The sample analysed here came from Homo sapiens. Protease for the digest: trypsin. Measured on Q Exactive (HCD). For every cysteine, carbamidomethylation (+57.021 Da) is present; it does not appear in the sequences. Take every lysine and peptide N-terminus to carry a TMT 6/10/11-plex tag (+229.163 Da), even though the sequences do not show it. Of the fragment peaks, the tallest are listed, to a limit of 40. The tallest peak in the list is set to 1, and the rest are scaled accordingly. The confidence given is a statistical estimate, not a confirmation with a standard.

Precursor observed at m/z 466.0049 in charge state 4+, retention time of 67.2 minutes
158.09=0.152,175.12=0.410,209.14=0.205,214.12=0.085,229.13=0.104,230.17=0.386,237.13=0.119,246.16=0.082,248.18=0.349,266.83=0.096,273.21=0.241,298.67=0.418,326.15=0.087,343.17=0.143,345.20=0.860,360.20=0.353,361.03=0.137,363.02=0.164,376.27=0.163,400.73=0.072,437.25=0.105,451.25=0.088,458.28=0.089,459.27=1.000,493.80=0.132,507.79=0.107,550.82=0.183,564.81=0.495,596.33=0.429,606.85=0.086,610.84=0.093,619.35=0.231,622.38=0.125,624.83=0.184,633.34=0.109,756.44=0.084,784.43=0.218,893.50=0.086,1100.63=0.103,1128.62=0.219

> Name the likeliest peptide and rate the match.
DIRGETLNHHVNAR, probability 99%

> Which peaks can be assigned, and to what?
  175.12 y1
  246.16 y2
  360.20 y3
  459.27 y4
  596.33 y5
  298.67 y5^2+
  345.20 b1
  458.28 b2
  400.73 b5^2+
  451.25 b6^2+
  507.79 b7^2+
  1128.62 b8
  564.81 b8^2+
  633.34 b9^2+
  158.09 y1-17
  229.13 y2-17
  343.17 y3-17
  624.83 b9-17^2+
  1100.63 a8
  209.14 internal HV-28
  214.12 internal VN
  237.13 internal HV
  230.17 intact tag

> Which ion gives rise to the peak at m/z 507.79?
Identity of m/z 507.79: b7^2+ - the first 7 residues (DIRGETL), charge 2+.

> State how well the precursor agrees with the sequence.
Error -0.7 ppm vs. calculated m/z 466.0052.

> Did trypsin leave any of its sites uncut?
n = 1; after R3.